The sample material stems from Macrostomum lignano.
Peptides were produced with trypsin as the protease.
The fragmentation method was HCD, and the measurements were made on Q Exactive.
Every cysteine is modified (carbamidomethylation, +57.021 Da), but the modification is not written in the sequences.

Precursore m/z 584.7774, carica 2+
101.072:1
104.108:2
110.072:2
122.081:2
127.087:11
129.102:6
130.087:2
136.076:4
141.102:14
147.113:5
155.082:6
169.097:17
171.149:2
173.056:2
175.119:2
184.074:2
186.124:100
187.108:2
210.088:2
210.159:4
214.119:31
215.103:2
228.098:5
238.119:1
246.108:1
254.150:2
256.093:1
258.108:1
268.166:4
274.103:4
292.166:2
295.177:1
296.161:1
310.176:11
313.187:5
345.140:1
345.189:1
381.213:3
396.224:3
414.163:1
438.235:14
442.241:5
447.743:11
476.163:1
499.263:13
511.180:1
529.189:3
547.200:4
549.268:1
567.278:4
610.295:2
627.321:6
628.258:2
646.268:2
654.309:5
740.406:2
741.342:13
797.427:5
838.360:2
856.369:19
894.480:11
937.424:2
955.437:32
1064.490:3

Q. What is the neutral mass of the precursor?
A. Result 1167.540 Da; calc: (m/z − 1.00728) × 2.

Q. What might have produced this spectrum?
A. {"NVVDSSEGAYK": "firm, 99%"}

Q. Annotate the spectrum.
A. 129.102: y1-H2O, 130.087: y1-NH3, 136.076: immonium Y, 147.113: y1, 186.124: a2, 187.108: internal VD-CO, 214.119: b2, 215.103: internal VD, 256.093: internal SEG-H2O, 258.108: internal EGA, 274.103: internal SEG, 292.166: y2-H2O, 295.177: b3-H2O, 296.161: b3-NH3, 310.176: y2, 313.187: b3, 345.140: internal SEGA, 381.213: y3, 438.235: y4, 549.268: y5-H2O, 567.278: y5, 654.309: y6, 741.342: y7, 838.360: y8-H2O, 856.369: y8, 937.424: y9-H2O, 955.437: y9